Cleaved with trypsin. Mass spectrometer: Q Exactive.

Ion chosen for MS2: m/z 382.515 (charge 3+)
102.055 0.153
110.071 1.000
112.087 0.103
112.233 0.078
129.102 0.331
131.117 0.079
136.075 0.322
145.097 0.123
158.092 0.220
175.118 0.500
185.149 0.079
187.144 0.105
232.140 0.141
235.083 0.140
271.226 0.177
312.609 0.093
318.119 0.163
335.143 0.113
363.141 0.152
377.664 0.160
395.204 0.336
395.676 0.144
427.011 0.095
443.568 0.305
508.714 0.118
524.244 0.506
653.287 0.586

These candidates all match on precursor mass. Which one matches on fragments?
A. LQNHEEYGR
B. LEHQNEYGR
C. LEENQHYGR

A, namely LQNHEEYGR. A count of matched b and y ions gives 6 for A, 4 for B and 3 for C.

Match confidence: 99%
Fragment assignments:
- 102.055: imm(E)
- 110.071: imm(H)
- 112.087: imm(R-NH3)
- 136.075: imm(Y)
- 158.092: y1-NH3
- 175.118: y1
- 232.140: y2
- 395.204: y3
- 395.676: y6^2
- 524.244: y4
- 653.287: y5